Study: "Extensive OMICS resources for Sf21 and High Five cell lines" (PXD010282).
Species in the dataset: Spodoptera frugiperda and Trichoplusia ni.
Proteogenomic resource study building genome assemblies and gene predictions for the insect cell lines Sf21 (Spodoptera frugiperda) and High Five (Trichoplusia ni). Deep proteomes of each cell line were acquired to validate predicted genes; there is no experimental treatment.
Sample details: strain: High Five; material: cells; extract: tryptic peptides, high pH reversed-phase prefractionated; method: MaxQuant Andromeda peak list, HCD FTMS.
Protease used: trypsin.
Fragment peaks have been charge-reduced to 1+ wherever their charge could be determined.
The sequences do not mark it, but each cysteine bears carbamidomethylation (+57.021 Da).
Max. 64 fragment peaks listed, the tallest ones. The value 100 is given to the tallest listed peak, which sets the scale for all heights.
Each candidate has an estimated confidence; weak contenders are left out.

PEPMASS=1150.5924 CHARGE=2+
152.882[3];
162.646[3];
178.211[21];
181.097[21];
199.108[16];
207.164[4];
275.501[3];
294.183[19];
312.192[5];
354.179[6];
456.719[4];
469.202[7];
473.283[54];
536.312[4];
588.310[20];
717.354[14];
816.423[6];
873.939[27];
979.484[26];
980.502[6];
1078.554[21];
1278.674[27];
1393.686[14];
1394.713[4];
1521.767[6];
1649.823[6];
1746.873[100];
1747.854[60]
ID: LEPTLPGAQDSIVYVEN(deam)GQLR, 99%
Monoisotopic mass: 2299.1696 Da
Precursor mass error: +0.3 ppm
Cleavages seen: 11 of 20
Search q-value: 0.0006
Protein's organism: Trichoplusia ni
Assigned peaks:
- y16, 1746.87
- y4, 473.28
- y16++, 873.94
- y11, 1278.67
- y8, 979.48
- int(PT-H2O), 181.10
- y9, 1078.55
- y5, 588.31
- int(PT), 199.11
- y6, 717.35
- y12, 1393.69
- int(PGAQD), 469.20
- int(PGAQ), 354.18
- y7, 816.42
- y13, 1521.77
- y15, 1649.82
- a3, 312.19
- b5-H2O, 536.31